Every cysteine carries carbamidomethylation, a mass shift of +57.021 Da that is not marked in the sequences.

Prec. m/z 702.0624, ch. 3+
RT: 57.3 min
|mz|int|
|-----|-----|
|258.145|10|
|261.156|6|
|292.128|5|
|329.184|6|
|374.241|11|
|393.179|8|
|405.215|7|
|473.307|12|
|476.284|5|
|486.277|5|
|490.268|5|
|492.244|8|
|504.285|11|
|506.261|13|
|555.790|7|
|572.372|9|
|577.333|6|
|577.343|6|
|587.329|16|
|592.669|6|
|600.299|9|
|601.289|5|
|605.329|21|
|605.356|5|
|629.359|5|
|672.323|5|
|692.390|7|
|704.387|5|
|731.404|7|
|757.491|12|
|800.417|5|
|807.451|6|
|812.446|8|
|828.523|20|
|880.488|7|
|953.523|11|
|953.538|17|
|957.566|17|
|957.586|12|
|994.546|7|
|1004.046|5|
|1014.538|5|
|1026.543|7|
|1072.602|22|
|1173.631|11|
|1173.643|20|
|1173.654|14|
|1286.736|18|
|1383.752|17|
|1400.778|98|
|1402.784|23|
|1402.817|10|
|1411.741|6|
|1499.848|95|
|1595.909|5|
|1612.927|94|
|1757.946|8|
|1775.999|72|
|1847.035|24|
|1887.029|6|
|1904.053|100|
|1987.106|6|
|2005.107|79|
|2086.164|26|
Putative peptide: VTGAYLVNITDEAGKVVLNK
Conf.: confident
Explained intensity: 76% | From protein: T9SS C-terminal target domain-containing protein (D1632_00030, A0A3M7LGI3) | Position in protein: 363-382 | Specificity: one end was not made by the enzyme
Peak identities:
b(3)	258.145
y(2)	261.156
int GAY	292.128
b(4)	329.184
y(3)	374.241
int TGAY	393.179
int GAYL	405.215
y(4)	473.307
int YLVN	490.268
b(5)	492.244
y(5)	572.372
a(6)	577.333
y(11)++	587.329
b(6)	605.329
y(13)-NH3++	692.390
b(7)	704.387
y(7)	757.491
y(8)	828.523
y(9)	957.566
y(19)-NH3++	994.546
y(10)	1072.602
y(11)	1173.643
y(12)	1286.736
y(13)-NH3	1383.752
y(13)	1400.778
y(14)	1499.848
y(15)-NH3	1595.909
y(15)	1612.927
y(16)	1775.999
y(17)	1847.035
y(18)-NH3	1887.029
y(18)	1904.053
y(19)-H2O	1987.106
y(19)	2005.107

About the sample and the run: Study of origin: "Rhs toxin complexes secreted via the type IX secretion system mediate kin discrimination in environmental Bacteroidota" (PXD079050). Organism: Chryseobacterium nematophagum. The study asks how Rhs toxin complexes (RtnA, RtnB, RtnC) of Chryseobacterium nematophagum are secreted and whether secretion depends on the type IX secretion system. Culture supernatant proteins (secretomes) from wild type and a T9SS mutant were compared by label-free proteomics, three replicates each. Recorded for this sample: material: culture supernatant (secreted proteins); genotype: wild type; time: overnight culture; extract: TCA precipitation. The protein sample was treated with trypsin for digestion. Source instrument: timsTOF HT.